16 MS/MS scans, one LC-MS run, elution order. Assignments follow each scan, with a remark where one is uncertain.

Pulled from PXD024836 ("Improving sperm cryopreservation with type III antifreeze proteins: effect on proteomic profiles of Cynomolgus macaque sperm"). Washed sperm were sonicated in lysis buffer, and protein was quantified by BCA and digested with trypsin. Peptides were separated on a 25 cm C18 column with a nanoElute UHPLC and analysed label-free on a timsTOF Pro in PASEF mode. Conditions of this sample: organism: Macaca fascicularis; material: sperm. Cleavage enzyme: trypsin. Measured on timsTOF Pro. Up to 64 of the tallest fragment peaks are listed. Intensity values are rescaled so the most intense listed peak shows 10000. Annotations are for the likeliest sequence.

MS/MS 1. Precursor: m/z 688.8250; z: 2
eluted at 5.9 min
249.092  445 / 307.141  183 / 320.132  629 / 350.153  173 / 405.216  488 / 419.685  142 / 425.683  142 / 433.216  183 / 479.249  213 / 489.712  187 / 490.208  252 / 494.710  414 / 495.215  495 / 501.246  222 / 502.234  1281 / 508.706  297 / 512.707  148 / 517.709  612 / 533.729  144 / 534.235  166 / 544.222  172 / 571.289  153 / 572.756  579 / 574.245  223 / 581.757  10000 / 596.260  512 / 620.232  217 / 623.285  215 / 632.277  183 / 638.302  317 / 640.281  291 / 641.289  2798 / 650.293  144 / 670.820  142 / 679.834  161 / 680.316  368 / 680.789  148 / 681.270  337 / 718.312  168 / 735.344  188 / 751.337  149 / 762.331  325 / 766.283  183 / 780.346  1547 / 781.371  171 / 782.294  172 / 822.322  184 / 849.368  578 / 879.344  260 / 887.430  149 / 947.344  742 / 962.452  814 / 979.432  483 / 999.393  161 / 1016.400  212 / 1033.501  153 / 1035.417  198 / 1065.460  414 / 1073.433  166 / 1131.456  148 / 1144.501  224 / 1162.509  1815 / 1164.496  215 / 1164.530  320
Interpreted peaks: y10^2 at 581.757, y10 at 1162.509, y10-H2O^2 at 572.756, y9 at 1065.460, p-NH3^2 at 680.316, y11^2 at 638.302, y10-H2O at 1144.501, y6 at 735.344, y8^2 at 489.712, y6-NH3 at 718.312, y7^2 at 425.683
Sequence: TIPSQDQEHGHK
Reliability: 75%
Close rivals: anything else (25%)

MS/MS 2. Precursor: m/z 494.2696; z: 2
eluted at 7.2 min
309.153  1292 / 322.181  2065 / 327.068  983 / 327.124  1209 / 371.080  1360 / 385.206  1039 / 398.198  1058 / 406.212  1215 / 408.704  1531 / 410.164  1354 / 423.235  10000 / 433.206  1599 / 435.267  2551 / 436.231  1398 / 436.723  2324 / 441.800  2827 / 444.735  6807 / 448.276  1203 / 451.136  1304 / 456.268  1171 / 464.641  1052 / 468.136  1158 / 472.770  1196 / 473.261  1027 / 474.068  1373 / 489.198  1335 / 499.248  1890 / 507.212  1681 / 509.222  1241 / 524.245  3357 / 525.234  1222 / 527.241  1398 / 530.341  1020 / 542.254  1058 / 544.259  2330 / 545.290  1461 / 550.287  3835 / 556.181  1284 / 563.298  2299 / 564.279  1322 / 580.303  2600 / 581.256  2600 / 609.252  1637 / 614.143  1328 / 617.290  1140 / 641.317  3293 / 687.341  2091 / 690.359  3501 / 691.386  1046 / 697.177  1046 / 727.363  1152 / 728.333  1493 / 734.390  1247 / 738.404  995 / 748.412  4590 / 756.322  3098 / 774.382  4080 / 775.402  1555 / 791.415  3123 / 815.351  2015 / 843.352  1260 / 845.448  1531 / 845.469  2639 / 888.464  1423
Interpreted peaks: y8^2 at 444.735, y7-NH3 at 774.382, b6 at 641.317, y7 at 791.415, y5 at 563.298, y5-H2O at 545.290, y8 at 888.464, y8-NH3^2 at 436.231, y6 at 734.390, y4 at 448.276
Sequence: VPGK[+43.0058]DTVTK
Reliability: 55%
Close rivals: [+43.0058]-VPGKDTVTK (30%); anything else (15%)
The peaks do not settle the modification site.

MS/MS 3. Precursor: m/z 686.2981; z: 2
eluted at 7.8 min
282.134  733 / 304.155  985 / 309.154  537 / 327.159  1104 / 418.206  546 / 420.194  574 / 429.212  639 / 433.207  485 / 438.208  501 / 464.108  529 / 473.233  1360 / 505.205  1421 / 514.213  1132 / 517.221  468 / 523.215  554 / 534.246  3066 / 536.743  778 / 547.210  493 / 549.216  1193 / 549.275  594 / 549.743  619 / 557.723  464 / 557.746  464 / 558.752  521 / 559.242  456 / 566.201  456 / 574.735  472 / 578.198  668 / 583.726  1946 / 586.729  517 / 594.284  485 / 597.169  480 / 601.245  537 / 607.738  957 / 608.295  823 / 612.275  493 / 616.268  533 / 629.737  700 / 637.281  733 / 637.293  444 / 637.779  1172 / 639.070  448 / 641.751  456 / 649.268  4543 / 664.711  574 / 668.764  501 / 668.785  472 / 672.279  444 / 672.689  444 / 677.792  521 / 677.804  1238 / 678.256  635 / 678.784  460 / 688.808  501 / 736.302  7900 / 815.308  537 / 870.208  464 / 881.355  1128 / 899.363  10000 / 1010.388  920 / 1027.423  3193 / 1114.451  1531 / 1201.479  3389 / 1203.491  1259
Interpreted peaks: y7 at 899.363, y6 at 736.302, y5 at 649.268, y10 at 1201.479, y8 at 1027.423, y4 at 534.246, y9 at 1114.451, y8-H2O^2 at 505.205, b5 at 473.233, y9-NH3^2 at 549.216, y8^2 at 514.213, y7-H2O at 881.355, b4-H2O at 327.159, y2 at 304.155, y8-NH3 at 1010.388, y10^2 at 601.245, p-NH3^2 at 677.792, y4-NH3 at 517.221, y9^2 at 557.723
Sequence: GISSQYSN[+0.9840]TEER
Reliability: 99%

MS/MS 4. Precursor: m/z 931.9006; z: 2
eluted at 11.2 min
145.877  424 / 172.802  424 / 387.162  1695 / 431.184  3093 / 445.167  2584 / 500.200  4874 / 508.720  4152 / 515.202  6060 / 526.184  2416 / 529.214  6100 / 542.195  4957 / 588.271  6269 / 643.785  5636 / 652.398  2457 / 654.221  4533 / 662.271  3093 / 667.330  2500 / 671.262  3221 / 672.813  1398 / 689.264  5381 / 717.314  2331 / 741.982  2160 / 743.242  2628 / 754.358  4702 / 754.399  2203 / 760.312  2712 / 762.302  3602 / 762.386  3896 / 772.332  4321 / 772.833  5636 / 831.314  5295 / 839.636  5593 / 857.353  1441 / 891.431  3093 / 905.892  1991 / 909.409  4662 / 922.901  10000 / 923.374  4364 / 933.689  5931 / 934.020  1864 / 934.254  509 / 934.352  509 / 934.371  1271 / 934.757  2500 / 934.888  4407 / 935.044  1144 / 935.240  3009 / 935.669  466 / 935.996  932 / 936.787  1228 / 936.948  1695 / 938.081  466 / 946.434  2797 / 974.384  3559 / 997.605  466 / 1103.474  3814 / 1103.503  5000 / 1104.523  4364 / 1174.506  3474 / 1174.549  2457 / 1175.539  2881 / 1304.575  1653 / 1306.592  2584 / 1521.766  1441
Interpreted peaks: p-H2O^2 at 922.901, y11-NH3^2 at 643.785, y13-NH3^2 M+1 at 772.833, b7 at 689.264, y9 at 1103.503, y6 at 754.358, p-NH3^2 at 923.374, y13-NH3^2 at 772.332, b7-H2O at 671.262, b5 at 431.184, y7 at 891.431, b8 at 760.312, y5 at 667.330, y10 at 1174.549, b9 at 857.353
Sequence: GSSAQEEAPDHSYESLR
Reliability: 80%
Close rivals: anything else (20%)

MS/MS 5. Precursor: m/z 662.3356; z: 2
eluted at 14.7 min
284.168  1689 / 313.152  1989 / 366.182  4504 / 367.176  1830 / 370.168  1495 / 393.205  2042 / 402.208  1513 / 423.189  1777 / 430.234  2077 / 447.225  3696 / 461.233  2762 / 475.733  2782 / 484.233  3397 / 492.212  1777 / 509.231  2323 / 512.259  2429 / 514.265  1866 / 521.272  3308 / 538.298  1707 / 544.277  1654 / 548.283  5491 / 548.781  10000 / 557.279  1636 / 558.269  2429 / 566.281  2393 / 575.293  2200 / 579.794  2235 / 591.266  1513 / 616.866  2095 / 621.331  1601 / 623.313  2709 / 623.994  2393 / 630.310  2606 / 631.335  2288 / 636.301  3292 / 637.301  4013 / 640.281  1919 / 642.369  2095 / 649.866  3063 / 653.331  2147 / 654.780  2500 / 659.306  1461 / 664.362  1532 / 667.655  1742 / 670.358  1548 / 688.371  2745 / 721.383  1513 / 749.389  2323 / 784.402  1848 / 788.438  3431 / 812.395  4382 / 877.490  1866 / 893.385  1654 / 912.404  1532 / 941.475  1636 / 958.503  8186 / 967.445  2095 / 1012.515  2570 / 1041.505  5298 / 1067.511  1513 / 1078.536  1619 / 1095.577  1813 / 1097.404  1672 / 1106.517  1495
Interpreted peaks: y8 at 958.503, y9^2 at 548.283, b3 at 366.182, y3 at 447.225, b6 at 636.301, y5 at 688.371, y4-NH3 at 558.269, b7 at 749.389, y4 at 575.293, p-H2O^2 at 653.331, y9 at 1095.577, b4 at 423.189, y2 at 284.168, y4-H2O at 557.279, y8-NH3 at 941.475, y9-NH3 at 1078.536
Sequence: DIHGNVLQYHK
Reliability: 99%

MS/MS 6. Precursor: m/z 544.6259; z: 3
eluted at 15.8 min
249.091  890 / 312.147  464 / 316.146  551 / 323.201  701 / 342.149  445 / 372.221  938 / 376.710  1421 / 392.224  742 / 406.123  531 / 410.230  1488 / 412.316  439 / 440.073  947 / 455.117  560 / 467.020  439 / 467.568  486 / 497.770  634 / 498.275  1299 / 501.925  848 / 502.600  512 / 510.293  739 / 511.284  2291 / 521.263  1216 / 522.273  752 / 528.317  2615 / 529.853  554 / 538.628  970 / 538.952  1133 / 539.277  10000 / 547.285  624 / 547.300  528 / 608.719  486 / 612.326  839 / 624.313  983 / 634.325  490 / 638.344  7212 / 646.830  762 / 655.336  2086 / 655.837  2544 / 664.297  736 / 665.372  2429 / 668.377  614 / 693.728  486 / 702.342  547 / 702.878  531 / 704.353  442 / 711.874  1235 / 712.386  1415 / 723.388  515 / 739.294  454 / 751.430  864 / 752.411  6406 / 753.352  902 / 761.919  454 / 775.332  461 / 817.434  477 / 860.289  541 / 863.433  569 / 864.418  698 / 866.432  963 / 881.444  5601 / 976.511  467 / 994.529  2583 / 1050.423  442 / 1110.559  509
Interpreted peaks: b5 at 539.277, b6 at 638.344, y6 at 752.411, y7 at 881.444, y4 at 528.317, y8 at 994.529, y5 at 665.372, y4-NH3 at 511.284, b4 at 410.230, y6^2 at 376.710, b5-H2O at 521.263, p-NH3^3 at 538.952, p-H2O^3 at 538.628, y3 at 372.221, b7 at 751.430, b4-H2O at 392.224, b3-H2O at 323.201, y7-NH3 at 864.418, y8^2 at 497.770, y7-H2O at 863.433, y12^2 at 702.878, y9^2 at 547.300, y8-H2O at 976.511
Sequence: QVLS[-18.0106]EVIESHRPQK
Reliability: 20%
Close rivals: QVLSE[-18.0106]VIESHRPQK (5%); anything else (75%)
The peaks do not settle the modification site.

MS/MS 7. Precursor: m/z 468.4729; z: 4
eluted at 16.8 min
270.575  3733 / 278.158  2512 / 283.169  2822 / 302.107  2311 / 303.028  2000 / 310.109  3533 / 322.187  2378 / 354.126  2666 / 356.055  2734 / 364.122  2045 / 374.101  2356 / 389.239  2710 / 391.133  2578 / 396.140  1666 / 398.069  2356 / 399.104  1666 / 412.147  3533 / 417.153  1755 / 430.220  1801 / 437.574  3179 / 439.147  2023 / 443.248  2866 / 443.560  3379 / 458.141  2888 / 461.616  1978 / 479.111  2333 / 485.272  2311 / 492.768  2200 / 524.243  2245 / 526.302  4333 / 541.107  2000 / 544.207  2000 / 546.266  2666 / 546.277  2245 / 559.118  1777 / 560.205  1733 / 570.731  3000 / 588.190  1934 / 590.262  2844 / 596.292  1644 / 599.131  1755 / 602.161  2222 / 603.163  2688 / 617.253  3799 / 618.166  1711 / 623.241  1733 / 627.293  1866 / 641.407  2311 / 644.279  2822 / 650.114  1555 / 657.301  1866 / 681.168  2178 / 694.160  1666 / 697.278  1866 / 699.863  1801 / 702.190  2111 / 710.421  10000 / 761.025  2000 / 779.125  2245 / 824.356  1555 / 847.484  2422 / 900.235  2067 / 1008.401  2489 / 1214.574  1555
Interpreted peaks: y6 at 710.421, y4 at 526.302, b3 at 310.109, y7^3 at 283.169, y3 at 389.239, y7 at 847.484, y8^2 at 492.768, b5 at 544.207, b6 at 657.301, y12^2 at 699.863, y10 at 1214.574
Sequence: GDHYALDDHHALHLTR
Reliability: 85%
Close rivals: anything else (15%)

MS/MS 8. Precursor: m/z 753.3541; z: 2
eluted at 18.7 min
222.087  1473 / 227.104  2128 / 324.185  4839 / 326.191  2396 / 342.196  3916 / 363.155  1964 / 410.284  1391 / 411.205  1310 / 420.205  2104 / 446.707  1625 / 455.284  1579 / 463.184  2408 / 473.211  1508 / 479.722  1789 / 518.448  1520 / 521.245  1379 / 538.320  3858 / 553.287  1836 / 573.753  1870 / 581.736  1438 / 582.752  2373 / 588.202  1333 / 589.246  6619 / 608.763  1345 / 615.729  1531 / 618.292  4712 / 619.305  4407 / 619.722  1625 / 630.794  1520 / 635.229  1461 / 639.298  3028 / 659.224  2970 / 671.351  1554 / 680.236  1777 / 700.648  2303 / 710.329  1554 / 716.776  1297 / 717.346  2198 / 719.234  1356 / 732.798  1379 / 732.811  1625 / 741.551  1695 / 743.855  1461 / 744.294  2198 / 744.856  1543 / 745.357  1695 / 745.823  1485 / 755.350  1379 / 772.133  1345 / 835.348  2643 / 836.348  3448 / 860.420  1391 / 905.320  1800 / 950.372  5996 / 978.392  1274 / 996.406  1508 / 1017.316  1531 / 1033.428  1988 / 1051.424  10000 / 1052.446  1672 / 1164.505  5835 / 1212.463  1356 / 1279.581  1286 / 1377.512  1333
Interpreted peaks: y10 at 1051.424, y9 at 950.372, y11 at 1164.505, b3-H2O at 324.185, y6 at 618.292, b3 at 342.196, b5-H2O at 538.320, y12^2 at 639.298, y8 at 835.348, y11^2 at 582.752, y4 at 420.205, y10-H2O at 1033.428, y11-H2O^2 at 573.753, b4 at 455.284, b6 at 671.351, y12-NH3^2 at 630.794, y5 at 521.245
Sequence: EVILTN[+0.9840]GC[+57.0215]PTGESK
Reliability: 90%

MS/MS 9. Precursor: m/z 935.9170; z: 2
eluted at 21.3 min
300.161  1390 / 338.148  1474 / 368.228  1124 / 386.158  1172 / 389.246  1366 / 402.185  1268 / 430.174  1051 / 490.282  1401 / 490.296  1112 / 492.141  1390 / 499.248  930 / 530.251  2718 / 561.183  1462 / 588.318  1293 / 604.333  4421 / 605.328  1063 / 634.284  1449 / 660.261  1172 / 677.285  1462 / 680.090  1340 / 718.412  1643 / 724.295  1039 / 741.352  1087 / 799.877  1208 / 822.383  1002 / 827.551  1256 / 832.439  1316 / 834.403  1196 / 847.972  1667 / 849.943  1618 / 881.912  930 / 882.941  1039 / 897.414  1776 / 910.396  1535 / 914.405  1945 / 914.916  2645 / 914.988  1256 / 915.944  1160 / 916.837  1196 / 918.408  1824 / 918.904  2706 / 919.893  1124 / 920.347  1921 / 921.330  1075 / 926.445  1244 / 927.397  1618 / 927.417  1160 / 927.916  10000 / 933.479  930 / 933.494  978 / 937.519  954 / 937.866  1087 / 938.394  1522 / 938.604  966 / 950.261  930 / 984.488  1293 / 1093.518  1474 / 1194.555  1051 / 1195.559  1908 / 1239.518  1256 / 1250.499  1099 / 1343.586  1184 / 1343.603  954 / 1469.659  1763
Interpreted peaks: y5 at 604.333, b4 at 530.251, b7-H2O at 920.347, y12 at 1469.659, y9 at 1093.518, b5 at 677.285, y3 at 389.246, y7 at 832.439, b5-NH3 at 660.261, p-NH3^2 at 927.417, y4 at 490.296, b10-NH3 at 1250.499, b7-NH3 at 921.330, y10 at 1194.555, y8 at 933.494
Sequence: TEK[+43.0058]QM[+15.9949]TC[+57.0215]TDINTLTR
Reliability: 80%
Close rivals: [+43.0058]-TEKQM[+15.9949]TC[+57.0215]TDINTLTR (10%)
The peaks do not settle the modification site.

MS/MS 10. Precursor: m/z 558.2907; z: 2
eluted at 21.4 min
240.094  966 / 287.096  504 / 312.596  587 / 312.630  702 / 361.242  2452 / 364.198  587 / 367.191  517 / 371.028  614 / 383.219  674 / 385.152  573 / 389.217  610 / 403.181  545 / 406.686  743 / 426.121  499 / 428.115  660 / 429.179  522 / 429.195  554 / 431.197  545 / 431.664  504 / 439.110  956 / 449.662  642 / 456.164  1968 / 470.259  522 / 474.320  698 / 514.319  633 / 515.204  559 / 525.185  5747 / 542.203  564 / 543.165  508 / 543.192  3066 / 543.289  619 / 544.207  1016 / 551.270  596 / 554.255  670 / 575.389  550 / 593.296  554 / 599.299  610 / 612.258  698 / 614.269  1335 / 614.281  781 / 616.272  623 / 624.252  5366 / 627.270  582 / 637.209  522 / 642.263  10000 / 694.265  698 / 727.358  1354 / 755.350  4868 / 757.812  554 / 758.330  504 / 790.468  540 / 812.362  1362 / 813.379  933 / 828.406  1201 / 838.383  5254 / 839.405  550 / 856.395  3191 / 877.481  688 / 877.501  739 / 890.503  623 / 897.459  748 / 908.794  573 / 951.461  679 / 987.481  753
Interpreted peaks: b6 at 642.263, b5-H2O at 525.185, b6-H2O at 624.252, b8-H2O at 838.383, b7 at 755.350, b8 at 856.395, b5 at 543.192, y3 at 361.242, b4-H2O at 456.164, a7 at 727.358, a6 at 614.269, a8 at 828.406, b2-H2O at 240.094, y4 at 474.320, b9-H2O at 951.461, a5 at 515.204
Sequence: QESES[-18.0106]VLTLK
Reliability: 30%
Close rivals: QES[-18.0106]ESVLTLK (20%); QESE[-18.0106]SVLTLK (15%); QE[-18.0106]SESVLTLK (15%); anything else (20%)
The peaks do not settle the modification site.

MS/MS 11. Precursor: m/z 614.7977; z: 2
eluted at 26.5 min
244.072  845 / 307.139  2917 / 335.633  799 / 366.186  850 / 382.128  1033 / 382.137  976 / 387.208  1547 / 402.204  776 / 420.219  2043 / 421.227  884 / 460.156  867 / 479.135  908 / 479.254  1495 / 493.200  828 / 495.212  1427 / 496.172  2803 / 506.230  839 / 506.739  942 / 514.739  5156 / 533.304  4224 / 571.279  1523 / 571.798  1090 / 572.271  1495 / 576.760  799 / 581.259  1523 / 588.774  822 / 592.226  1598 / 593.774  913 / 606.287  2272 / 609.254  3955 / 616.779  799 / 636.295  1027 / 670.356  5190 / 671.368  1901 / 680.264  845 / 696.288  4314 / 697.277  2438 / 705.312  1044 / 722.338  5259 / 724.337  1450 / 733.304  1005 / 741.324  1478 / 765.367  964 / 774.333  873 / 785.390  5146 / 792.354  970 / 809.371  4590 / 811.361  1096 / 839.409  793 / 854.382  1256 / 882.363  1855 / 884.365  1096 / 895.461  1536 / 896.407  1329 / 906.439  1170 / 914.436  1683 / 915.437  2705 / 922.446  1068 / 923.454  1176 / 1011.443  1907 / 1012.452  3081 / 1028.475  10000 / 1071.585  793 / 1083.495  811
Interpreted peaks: y8 at 1028.475, y5 at 670.356, y8^2 at 514.739, y6 at 785.390, b7 at 809.371, b6 at 696.288, y4 at 533.304, y2 at 307.139, internal NEDH at 496.172, p-NH3^2 at 606.287, y3 at 420.219, y8-NH3 at 1011.443, y7 at 914.436, y9^2 at 571.279, internal DHLL at 479.254, internal EDHL at 495.212, y7-H2O at 896.407, b8 M+1 at 923.454, b8 at 922.446, b7-NH3 at 792.354, y8-NH3^2 at 506.230
Sequence: SLNEDHLLC[+57.0215]K
Reliability: 99%

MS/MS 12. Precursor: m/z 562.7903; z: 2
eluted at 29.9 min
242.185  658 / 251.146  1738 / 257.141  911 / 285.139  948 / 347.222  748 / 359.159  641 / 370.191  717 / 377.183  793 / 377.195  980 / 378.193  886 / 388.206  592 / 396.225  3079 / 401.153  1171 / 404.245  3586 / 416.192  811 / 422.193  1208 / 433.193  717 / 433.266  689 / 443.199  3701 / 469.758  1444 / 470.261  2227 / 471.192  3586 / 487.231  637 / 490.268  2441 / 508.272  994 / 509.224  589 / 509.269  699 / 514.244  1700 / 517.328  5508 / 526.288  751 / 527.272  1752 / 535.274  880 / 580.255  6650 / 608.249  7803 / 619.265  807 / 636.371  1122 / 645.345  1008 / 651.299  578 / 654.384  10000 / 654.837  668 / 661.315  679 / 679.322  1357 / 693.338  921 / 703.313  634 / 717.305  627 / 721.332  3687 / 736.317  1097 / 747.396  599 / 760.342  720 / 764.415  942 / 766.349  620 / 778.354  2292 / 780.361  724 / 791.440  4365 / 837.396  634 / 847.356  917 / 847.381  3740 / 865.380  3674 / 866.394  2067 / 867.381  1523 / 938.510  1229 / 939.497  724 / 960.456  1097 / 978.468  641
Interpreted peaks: y6 at 654.384, b5 at 608.249, a5 at 580.255, y5 at 517.328, y7 at 791.440, b8-H2O at 847.381, a4 at 443.199, b6 at 721.332, b8 at 865.380, y4 at 404.245, b4 at 471.192, y7^2 at 396.225, b7 at 778.354, y9^2 at 527.272, internal HI at 251.146, y8^2 at 469.758, y8 at 938.510, y6-H2O at 636.371, b9-H2O at 960.456, a6 at 693.338, internal FHHI at 535.274, y3 at 347.222, b7-H2O at 760.342, b8^2 at 433.193, y2-H2O at 242.185, b9 at 978.468, internal HHI at 388.206
Sequence: ADFHHIGSIK
Reliability: 99%

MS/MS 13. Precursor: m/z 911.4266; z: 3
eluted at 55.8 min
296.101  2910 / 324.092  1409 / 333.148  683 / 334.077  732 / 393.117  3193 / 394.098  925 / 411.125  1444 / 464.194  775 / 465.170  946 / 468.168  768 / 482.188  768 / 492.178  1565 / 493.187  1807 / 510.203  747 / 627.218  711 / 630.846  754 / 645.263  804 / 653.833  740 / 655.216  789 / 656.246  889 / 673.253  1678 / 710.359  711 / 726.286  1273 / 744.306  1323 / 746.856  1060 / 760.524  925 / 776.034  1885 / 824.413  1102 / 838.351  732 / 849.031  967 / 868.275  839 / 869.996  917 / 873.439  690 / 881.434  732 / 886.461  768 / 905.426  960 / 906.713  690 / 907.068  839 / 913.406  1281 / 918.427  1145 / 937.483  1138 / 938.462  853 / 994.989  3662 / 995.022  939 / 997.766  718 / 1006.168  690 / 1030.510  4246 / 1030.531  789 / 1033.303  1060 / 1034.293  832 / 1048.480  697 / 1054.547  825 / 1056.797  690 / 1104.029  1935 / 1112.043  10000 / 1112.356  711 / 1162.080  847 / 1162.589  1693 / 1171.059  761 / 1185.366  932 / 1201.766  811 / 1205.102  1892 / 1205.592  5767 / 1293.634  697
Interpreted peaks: y18^2 at 1112.043, y16^2 at 994.989, b3-H2O at 393.117, a2 at 296.101, y20^2 at 1205.102, b5 at 673.253, b3 at 411.125, b6 at 744.306, b6-H2O at 726.286, y15^2 at 937.483, p-H2O^3 at 905.426, a5 at 645.263, y17^2 at 1030.531, b4 at 510.203, y11^2 at 710.359
Sequence: C[+57.0215]YSVYADQVNIDYLMNRPQNLR
Reliability: 90%

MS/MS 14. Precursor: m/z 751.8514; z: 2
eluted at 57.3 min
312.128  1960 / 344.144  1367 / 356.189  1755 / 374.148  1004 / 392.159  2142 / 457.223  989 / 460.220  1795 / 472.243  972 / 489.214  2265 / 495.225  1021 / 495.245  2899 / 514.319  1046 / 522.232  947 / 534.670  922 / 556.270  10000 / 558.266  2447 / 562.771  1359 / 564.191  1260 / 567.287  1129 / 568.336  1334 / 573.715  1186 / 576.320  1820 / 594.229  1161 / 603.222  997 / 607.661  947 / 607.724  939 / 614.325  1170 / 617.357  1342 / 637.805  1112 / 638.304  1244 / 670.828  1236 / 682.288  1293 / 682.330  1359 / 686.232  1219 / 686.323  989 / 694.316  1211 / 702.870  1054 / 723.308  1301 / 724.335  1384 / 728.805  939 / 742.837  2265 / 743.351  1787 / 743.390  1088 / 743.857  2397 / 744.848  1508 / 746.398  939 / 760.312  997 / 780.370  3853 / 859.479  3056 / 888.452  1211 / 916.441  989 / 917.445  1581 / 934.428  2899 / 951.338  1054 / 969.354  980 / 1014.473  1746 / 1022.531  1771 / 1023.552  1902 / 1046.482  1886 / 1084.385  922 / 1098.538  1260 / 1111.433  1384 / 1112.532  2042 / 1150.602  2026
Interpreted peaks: y10^2 at 556.270, y7 at 780.370, p-NH3^2 M+1 at 743.857, b4 at 489.214, p-H2O^2 at 742.837, b3 at 392.159, p-NH3^2 at 743.351, y9 at 1014.473, b8 at 917.445, b6 at 723.308, y11^2 M+1 at 638.304, y11^2 at 637.805, b3-H2O at 374.148, y12^2 at 686.323
Sequence: MPYPPHPPC[+57.0215]PPGR
Reliability: 99%

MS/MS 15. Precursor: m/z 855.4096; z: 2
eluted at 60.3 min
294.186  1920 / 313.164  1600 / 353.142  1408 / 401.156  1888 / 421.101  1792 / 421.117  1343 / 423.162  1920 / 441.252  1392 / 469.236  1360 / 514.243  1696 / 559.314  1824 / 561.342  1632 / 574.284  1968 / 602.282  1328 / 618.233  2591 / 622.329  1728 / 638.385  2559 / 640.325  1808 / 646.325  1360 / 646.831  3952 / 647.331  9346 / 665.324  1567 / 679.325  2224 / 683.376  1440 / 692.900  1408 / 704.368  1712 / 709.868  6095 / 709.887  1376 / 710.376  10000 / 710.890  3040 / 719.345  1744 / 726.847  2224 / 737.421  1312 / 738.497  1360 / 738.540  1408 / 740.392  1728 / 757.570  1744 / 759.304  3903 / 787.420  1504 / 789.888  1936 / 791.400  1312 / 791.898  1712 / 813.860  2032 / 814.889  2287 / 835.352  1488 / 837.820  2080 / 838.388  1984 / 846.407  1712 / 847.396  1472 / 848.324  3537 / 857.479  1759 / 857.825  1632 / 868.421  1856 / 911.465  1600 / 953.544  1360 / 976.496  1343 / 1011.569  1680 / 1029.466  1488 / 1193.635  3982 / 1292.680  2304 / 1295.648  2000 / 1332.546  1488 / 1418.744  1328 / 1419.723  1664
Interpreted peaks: y10 at 1193.635, b6 at 759.304, y13^2 at 789.888, p-H2O^2 at 846.407, y12^2 at 709.887, y12 at 1418.744, y6 at 737.421
Sequence: MC[+57.0215]PQEIVDYIADKK
Reliability: 55%
Close rivals: anything else (45%)

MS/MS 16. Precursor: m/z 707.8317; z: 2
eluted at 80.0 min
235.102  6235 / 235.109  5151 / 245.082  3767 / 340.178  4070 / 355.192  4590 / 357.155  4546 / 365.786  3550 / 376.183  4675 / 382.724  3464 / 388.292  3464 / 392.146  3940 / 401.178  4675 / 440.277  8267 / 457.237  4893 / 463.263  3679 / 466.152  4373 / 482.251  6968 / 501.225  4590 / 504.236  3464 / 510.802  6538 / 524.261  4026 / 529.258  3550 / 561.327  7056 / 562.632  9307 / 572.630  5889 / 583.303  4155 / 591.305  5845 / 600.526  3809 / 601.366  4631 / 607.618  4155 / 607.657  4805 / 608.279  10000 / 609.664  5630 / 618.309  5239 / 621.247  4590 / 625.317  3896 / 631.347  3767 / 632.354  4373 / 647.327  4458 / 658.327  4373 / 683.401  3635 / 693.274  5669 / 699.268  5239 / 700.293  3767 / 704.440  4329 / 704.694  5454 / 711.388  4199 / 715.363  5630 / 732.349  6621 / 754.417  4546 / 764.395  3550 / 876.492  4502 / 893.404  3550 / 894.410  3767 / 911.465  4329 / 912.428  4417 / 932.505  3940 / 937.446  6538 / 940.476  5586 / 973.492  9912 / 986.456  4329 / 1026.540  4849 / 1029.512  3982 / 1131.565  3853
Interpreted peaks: none
Sequence: unknown